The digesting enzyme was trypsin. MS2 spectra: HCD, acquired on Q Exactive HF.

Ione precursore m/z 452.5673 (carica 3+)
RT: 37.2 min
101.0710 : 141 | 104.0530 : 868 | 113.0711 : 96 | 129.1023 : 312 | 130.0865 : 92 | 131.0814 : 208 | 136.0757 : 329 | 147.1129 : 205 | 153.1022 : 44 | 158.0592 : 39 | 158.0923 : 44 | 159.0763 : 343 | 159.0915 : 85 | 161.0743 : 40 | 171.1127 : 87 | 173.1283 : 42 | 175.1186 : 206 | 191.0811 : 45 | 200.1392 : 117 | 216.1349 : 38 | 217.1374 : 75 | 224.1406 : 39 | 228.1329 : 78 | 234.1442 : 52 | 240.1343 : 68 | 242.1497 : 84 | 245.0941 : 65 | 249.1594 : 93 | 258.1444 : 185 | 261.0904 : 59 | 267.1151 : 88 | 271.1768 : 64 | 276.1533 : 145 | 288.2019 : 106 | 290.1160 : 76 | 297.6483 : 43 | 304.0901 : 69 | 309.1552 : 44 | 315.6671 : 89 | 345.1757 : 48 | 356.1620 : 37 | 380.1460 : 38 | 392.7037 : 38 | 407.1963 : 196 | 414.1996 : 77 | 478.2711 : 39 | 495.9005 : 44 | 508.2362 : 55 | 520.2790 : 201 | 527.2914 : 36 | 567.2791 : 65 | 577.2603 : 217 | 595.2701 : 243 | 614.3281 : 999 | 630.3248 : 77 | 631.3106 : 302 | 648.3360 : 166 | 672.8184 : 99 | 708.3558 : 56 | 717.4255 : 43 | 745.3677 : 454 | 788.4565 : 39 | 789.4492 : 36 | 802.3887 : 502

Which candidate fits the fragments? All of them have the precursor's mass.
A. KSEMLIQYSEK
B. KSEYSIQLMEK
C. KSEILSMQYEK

The peptide is KSEYSIQLMEK (B).

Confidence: 0.99
Fragment ions: 147.1129 [y1], 276.1533 [y2], 407.1963 [y3], 520.2790 [y4], 648.3360 [y5], 216.1349 [b2], 345.1757 [b3], 508.2362 [b4], 595.2701 [b5], 708.3558 [b6], 129.1023 [y1-H2O], 130.0865 [y1-NH3], 258.1444 [y2-H2O], 630.3248 [y5-H2O], 631.3106 [y5-NH3], 315.6671 [y5-H2O²⁺], 577.2603 [b5-H2O], 567.2791 [a5], 380.1460 [int. SEY], 101.0710 [imm Q], 104.0530 [imm M], 136.0757 [imm Y]